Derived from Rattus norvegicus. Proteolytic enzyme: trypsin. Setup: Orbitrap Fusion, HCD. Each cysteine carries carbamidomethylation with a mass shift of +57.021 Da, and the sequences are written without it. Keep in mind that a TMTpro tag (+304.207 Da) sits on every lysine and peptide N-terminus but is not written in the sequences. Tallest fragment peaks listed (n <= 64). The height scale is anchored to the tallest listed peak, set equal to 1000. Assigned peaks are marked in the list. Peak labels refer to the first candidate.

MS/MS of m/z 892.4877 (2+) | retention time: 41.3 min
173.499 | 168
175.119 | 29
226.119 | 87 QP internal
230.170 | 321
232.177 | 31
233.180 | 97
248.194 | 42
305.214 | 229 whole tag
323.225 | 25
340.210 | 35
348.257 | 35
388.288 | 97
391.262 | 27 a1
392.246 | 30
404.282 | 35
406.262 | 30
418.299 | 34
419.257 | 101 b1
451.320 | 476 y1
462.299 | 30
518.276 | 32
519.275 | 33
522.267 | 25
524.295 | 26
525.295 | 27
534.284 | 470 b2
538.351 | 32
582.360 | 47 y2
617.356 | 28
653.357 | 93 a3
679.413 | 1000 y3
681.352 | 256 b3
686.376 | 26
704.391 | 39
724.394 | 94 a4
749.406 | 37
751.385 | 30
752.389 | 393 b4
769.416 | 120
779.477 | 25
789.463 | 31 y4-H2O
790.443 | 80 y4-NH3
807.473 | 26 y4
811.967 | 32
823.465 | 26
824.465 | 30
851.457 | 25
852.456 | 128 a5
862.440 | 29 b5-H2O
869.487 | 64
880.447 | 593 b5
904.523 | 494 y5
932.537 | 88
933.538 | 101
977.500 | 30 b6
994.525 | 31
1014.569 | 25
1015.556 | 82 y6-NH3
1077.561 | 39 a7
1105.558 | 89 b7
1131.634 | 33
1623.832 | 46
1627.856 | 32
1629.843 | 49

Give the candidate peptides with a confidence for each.
NDFAQPQPMK [very high]

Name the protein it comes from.
Neuropilin and tolloid-like protein 2 (Neto2, C6K2K4), residues 463 to 472 (not unique: other genes encoding it, 1).

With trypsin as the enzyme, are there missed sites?
No, none.

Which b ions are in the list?
b1, b2, b3, b4, b5, b6 and b7.

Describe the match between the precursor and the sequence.
The error is +1.4 ppm relative to the theoretical m/z of 892.4865.